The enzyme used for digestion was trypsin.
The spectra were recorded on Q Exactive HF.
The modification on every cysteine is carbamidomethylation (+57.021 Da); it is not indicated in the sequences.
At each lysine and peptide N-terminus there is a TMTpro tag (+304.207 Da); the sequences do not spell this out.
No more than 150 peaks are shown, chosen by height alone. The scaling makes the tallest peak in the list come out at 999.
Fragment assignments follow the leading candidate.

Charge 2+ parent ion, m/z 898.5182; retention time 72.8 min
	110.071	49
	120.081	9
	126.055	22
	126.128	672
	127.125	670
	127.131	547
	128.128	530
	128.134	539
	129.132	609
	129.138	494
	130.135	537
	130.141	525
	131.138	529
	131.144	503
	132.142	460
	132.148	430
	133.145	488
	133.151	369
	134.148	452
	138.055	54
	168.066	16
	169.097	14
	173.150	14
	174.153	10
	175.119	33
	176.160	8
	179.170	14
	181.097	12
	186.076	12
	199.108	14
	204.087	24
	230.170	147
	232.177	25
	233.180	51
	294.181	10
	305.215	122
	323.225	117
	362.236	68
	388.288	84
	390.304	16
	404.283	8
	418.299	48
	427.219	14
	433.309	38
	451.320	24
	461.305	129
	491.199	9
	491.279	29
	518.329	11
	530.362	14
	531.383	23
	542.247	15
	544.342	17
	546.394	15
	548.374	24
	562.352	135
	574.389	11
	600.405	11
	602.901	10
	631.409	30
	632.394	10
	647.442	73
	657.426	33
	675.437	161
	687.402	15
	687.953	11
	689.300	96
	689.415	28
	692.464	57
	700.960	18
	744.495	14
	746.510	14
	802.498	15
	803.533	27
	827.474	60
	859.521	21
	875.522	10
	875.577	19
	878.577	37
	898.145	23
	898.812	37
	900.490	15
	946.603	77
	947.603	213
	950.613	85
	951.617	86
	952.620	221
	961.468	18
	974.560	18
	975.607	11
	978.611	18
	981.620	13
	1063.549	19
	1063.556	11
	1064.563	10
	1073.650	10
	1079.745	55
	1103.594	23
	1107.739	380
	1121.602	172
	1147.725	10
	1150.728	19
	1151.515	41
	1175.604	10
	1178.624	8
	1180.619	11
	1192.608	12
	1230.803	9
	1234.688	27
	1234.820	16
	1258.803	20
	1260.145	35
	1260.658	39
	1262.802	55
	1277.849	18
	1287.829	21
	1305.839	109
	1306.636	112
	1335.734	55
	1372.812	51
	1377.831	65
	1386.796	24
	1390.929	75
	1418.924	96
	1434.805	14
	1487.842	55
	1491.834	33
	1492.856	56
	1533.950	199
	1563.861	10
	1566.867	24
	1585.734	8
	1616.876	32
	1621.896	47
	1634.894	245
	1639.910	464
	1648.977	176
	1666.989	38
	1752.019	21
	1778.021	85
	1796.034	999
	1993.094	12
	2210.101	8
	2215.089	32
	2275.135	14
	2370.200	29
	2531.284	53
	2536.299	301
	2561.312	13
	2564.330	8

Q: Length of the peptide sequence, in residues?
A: Its length is 11 residues.

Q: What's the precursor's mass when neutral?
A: In daltons, 1795.022, from (m/z − 1.00728) × 2.

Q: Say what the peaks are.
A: 491.199 y4; 689.300 y6; 1121.602 y7; 1234.688 y8; 1335.734 y9; 1434.805 y10; 362.236 b1; 461.305 b2; 562.352 b3; 675.437 b4; 1107.739 b5; 602.901 b6++; 1305.839 b7; 1418.924 b8; 1533.950 b9; 1648.977 b10; 1103.594 y7-H2O; 544.342 b3-H2O; 657.426 b4-H2O; 1287.829 b7-H2O; 700.960 b8-H2O++; 433.309 a2; 647.442 a4; 1079.745 a5; 1277.849 a7; 1390.929 a8; 1796.034 precursor; 427.219 internal-PTID; 542.247 internal-PTIDD; 631.409 internal-KPT; 744.495 internal-TIKP; 746.510 internal-VTIK; 305.215 intact tag; 126.128 reporter ion; 127.125 reporter ion; 127.131 reporter ion; 128.128 reporter ion; 128.134 reporter ion; 129.132 reporter ion; 129.138 reporter ion; 130.135 reporter ion; 130.141 reporter ion; 131.138 reporter ion; 131.144 reporter ion; 132.142 reporter ion; 132.148 reporter ion; 133.145 reporter ion; 133.151 reporter ion; 134.148 reporter ion

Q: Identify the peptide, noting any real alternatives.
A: GVTIKPTIDDE
ID confidence: very strong, 99%
Close rivals: -

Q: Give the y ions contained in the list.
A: y4, y6, y7, y8, y9 and y10.

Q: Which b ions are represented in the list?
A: b1, b2, b3, b4, b5, b6, b7, b8, b9 and b10.

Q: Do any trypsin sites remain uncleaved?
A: Count: 0.

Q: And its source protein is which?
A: Eukaryotic translation initiation factor 2 subunit 3, Y-linked (Eif2s3y, C9WPN6), residues 462 to 472.